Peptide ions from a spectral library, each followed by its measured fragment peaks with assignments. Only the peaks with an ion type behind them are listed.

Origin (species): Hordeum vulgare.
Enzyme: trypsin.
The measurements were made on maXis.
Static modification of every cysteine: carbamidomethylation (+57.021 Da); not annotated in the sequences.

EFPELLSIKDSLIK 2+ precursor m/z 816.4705
```
260.198 31 "y_2"
277.119 54 "b_2"
340.188 76 "int. PEL"
460.317 56 "y_4"
487.261 48 "int. FPEL"
503.222 25 "b_4"
575.343 31 "y_5"
598.292 51 "b_5-H2O"
616.303 49 "b_5"
678.419 62 "y_12(2+)"
703.445 37 "y_6"
729.399 33 "b_6"
903.555 100 "y_8"
1016.636 62 "y_9"
```
ID confidence: 99%

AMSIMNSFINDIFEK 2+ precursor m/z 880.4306
```
258.147 4 "y_2-H2O"
272.108 29 "b_3-H2O"
276.157 11 "y_2"
290.118 32 "b_3"
314.156 3 "int. MSI-H2O"
332.165 6 "int. MSI"
333.124 3 "int. MNS"
375.208 19 "a_4"
385.193 70 "b_4-H2O"
403.203 43 "b_4"
423.227 69 "y_3"
446.208 5 "int. SIMN"
506.249 9 "a_5"
516.235 22 "b_5-H2O"
534.244 26 "b_5"
536.311 17 "y_4"
630.278 4 "b_6-H2O"
631.263 10 "b_6-NH3"
648.288 16 "b_6"
651.338 20 "y_5"
670.820 7 "y_11-NH3(2+)"
679.331 22 "y_11(2+)"
718.297 10 "b_7-NH3"
727.361 5 "y_12-NH3(2+)"
735.320 17 "b_7"
735.872 19 "y_12(2+)"
765.383 78 "y_6"
770.384 4 "y_13-H2O(2+)"
770.878 18 "y_13-NH3(2+)"
779.389 36 "y_13(2+)"
844.909 5 "y_14(2+)"
871.419 83 "p-H2O(2+)"
878.468 65 "y_7"
978.453 8 "b_9-NH3"
995.475 10 "b_9"
1025.537 67 "y_8"
1094.550 3 "y_9-H2O"
1112.570 69 "y_9"
1209.591 10 "y_10-NH3"
1226.614 100 "y_10"
1320.611 4 "b_12-NH3"
1337.634 7 "b_12"
1340.632 9 "y_11-NH3"
1357.656 72 "y_11"
1470.737 6 "y_12"
1557.771 9 "y_13"
```
ID confidence: 99%